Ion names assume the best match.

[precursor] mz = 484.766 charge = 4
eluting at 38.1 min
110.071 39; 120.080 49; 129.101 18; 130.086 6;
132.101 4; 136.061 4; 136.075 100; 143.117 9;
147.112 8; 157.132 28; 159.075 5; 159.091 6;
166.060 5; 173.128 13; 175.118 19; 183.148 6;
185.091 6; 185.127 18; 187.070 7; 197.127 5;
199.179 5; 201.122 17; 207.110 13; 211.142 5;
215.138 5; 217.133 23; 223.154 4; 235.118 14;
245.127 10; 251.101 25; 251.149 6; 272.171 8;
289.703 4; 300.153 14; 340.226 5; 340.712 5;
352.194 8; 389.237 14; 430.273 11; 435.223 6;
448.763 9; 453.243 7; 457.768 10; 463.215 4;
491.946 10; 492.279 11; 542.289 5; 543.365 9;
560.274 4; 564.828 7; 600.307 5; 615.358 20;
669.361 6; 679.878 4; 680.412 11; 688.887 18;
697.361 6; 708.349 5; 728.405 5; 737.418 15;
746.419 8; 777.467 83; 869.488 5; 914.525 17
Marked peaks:
mz,ion
175.118,y(1) +R
430.273,y(4) +GVV
543.365,y(5) +L
680.412,y(6) +H
340.712,y(6)^2
777.467,y(7) +P
389.237,y(7)^2
914.525,y(8) +H
457.768,y(8)^2
564.828,y(10)^2 +TL
615.358,y(11)^2 +T
688.887,y(12)^2 +F
737.418,y(13)^2 +P
491.946,y(13)^3
185.127,b(2) +IA
300.153,b(3) +D
463.215,b(4) +Y
560.274,b(5) +P
679.878,y(12)-H2O^2
728.405,y(13)-H2O^2
157.132,a(2)
435.223,a(4)
159.075,int AD-CO
187.070,int AD
197.127,int TL-H2O
215.138,int TL
217.133,int PF-CO
223.154,int LH-CO
235.118,int HP
245.127,int PF
251.149,int LH
352.194,int TLH
453.243,int TTLH
697.361,int PFTTLH
110.071,Imm-H
120.080,Imm-F
136.075,Imm-Y
492.279,y(13)^3 13C
Proposed peptide: IADYPFTTLHPHLGVVR
ID confidence: almost certain, 99%
Runners-up: none in contention
Molecular formula: C91H138N24O23
Calculated monoisotopic mass: 1935.0367 Da
Share of listed intensity explained: 75%
Bonds covered: 12 of 16
Observed mass: 1935.035 Da

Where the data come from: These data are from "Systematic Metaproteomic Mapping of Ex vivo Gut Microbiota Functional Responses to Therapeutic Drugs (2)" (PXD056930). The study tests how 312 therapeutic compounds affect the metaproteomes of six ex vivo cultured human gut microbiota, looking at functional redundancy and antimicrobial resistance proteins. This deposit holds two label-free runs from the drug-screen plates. Sample details: organism: human gut metagenome; material: feces (ex vivo cultured gut microbiota). Proteins were digested with trypsin. Spectra were acquired by HCD fragmentation; the instrument was Orbitrap Exploris 480.